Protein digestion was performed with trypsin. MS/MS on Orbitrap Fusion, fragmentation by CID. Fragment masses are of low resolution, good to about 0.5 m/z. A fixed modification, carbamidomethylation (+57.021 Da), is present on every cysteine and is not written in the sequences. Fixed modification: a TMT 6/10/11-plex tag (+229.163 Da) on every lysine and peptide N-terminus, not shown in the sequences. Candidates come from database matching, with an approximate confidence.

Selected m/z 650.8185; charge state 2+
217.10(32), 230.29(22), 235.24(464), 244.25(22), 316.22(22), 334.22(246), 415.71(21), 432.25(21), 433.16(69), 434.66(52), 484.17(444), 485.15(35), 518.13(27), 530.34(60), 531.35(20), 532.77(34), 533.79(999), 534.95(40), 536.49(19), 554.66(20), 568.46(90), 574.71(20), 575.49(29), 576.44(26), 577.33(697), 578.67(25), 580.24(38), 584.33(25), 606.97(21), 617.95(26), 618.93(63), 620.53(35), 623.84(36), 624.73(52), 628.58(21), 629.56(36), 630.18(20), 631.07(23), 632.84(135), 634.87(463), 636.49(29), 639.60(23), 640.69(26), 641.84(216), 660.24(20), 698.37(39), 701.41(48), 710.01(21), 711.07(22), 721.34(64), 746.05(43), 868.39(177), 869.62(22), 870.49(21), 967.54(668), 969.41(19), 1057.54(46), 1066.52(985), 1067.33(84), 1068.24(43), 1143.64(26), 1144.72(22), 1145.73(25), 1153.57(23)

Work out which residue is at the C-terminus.
Glutamate, i.e. E.

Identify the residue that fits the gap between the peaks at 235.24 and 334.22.
Here the gap is 98.98, a match for valine (V) with its residue mass of 99.07.

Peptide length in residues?
Length: 9 residues.

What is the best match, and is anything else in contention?
M(ox)ETNFVVSE
Probability: 99%
Could also be: none found

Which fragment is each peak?
b7 1066.52 | b6 967.54 | y2 235.24 | y3 334.22 | precursor-H2O++ 641.84 | b5 868.39 | b7 isotope 1067.33 | y4 433.16 | b4 721.34 | y5 580.24 | y2-H2O 217.10 | b8 1153.57 | y3-H2O 316.22